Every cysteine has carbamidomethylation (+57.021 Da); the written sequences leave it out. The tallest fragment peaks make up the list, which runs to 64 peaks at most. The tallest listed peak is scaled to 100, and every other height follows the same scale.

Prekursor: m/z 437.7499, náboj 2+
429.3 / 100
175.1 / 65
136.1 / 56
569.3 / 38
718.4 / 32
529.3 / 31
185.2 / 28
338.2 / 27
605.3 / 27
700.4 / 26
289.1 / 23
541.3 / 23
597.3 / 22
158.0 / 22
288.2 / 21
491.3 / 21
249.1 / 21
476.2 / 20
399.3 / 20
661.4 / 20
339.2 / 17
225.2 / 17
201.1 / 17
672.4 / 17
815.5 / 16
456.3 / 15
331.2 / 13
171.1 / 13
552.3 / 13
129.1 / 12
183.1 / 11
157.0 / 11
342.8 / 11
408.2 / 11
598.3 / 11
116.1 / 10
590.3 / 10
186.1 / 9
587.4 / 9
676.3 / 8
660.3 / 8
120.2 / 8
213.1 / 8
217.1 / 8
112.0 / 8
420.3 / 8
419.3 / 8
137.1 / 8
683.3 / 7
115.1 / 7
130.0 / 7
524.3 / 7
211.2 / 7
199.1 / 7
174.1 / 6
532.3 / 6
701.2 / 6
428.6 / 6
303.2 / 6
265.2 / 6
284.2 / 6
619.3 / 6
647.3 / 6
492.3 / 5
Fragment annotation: a1 = 129.1, y1-H2O = 157.0, y1-NH3 = 158.0, y1 = 175.1, y2-H2O = 288.2, y2-NH3 = 289.1, y5²⁺ = 303.2, b3 = 399.3, y3 = 419.3, b4 = 456.3, y4 = 476.2, a5 = 541.3, b5-NH3 = 552.3, b5 = 569.3, y5 = 605.3, a6 = 672.4, b6-NH3 = 683.3, b6 = 700.4, b6 13C = 701.2, y6 = 718.4
Call: RIEGIMR, probability 99%
Modifications: none | Chemical formula: C36H67N13O10S | Theoretical neutral mass: 873.4855 Da | Mass error: -0.2 ppm | Matched intensity: 39% | Bonds covered: 6 of 6 | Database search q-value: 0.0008 | Observed mass: 873.485 Da

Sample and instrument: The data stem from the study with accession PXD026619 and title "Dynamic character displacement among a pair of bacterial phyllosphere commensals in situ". The study covers Rhizobium sp. Leaf68 and Sphingomonas sp. Leaf257. enzyme=trypsin. Instrument: Orbitrap Fusion (fragmentation by HCD). MS2 resolution: low (0.5 m/z tolerance).